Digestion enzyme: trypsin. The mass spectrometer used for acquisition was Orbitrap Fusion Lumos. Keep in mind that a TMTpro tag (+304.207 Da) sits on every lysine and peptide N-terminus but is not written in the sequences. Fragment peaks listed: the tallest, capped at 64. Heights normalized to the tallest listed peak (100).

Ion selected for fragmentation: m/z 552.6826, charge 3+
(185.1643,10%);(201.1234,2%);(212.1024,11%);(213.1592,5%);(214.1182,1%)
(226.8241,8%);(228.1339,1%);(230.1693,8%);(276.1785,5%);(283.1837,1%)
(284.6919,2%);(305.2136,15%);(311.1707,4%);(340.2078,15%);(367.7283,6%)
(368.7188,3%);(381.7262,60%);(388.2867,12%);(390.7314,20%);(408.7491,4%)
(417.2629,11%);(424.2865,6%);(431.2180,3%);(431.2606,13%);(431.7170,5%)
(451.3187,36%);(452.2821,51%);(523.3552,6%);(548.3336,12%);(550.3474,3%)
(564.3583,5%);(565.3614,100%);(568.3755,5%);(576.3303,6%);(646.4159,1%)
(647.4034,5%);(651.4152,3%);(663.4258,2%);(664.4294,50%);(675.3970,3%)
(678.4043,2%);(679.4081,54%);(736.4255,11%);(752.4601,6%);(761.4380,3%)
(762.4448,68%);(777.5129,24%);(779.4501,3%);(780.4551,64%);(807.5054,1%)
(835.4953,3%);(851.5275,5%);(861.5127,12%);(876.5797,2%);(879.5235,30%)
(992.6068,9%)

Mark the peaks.
451.3187 y1 +K | 565.3614 y2 +N | 283.1837 y2(2+) | 664.4294 y3 +V | 777.5129 y4 +L | 876.5797 y5 +V | 452.2821 b1 +F | 679.4081 b3 +VQ | 780.4551 b4 +T | 879.5235 b5 +V | 992.6068 b6 +L | 548.3336 y2-NH3 | 646.4159 y3-H2O | 647.4034 y3-NH3 | 762.4448 b4-H2O | 861.5127 b5-H2O | 424.2865 a1 | 523.3552 a2 | 651.4152 a3 | 752.4601 a4 | 851.5275 a5 | 185.1643 int VL-CO | 201.1234 int TV | 213.1592 int VL | 214.1182 int VN | 228.1339 int VQ | 305.2136 whole tag

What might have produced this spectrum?
  FVQTVLVNK (confident, 99%)

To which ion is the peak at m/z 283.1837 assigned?
The ion y2(2+) accounts for m/z 283.1837: the last 2 residues (NK), charge 2+.

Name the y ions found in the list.
y1, y2, y3, y4 and y5.